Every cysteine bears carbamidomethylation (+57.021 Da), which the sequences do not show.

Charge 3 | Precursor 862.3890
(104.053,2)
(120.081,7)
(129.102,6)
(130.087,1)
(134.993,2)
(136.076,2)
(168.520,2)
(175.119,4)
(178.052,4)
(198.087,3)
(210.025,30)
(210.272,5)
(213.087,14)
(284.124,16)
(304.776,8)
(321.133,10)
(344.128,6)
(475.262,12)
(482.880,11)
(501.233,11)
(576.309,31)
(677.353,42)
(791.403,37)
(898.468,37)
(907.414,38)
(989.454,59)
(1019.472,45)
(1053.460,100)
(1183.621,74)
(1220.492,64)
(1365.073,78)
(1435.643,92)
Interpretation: NEKEEELFMPDAVDM(ox)NTTATQR - fairly high, 90%
Modified residues: oxidation on M15; Formula: C106H169N29O42S2; Share of listed intensity explained: 49%; Cleavages seen: 9 of 21; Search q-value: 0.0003; Taxon: Chlamydomonas reinhardtii; Order taken from the database: N1-E4, E5-F8, P10-V13, D14-M15, A19-Q21
Peak labels: y9 (1053.460), y13 (1435.643), b8 (1019.472), y6 (677.353), y7 (791.403), y5 (576.309), internal PDA (284.124), internal PD (213.087), y4 (475.262), b4 (501.233), imm. F (120.081), internal MPD (344.128), y1 (175.119), imm. M (104.053)

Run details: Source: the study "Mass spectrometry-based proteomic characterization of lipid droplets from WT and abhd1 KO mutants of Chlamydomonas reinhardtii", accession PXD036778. In terms of species, the sample is from Chlamydomonas reinhardtii. The sample: material: isolated lipid droplets; treatment: nitrogen starvation; genotype: abhd1-2 knockout. The proteins had been digested by trypsin. Which instrument? Q Exactive HF.